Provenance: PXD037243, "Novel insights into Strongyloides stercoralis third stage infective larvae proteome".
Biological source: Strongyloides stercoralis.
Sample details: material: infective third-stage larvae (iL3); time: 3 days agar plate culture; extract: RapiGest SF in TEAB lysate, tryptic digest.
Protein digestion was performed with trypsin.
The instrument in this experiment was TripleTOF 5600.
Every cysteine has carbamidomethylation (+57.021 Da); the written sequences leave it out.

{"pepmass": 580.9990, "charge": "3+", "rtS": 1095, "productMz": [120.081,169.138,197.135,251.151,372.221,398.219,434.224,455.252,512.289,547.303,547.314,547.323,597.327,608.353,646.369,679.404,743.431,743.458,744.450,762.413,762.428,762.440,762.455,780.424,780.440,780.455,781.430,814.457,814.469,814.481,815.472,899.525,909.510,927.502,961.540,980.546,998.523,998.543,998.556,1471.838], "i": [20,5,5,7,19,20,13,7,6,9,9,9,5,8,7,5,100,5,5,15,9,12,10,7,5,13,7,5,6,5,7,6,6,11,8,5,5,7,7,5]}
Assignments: 434.224 -> y4, 547.314 -> y5 +I, 646.369 -> y6 +V, 743.431 -> y7 +P, 372.221 -> y7(2+), 814.469 -> y8 +A, 961.540 -> y9 +F, 814.457 -> y15(2+), 251.151 -> b2 +IH, 398.219 -> b3 +F, 608.353 -> b5 +PL, 679.404 -> b6 +A, 780.440 -> b7 +T, 927.502 -> b8 +F, 998.543 -> b9 +A, 762.428 -> b7-H2O, 909.510 -> b8-H2O, 455.252 -> b8-H2O(2+), 980.546 -> b9-H2O, 597.327 -> PVISAE internal, 120.081 -> F immonium
First choice: IHFPLATFAPVISAEK
Confidence in the match: 99%
Modifications: none; Theoretical neutral mass: 1739.9610 Da; Precursor error: +8.1 ppm; Matched intensity: 67%; Backbone bonds with an ion: 11 of 15; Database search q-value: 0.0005; Residues the ladder does not order: P4-L5, S13-K16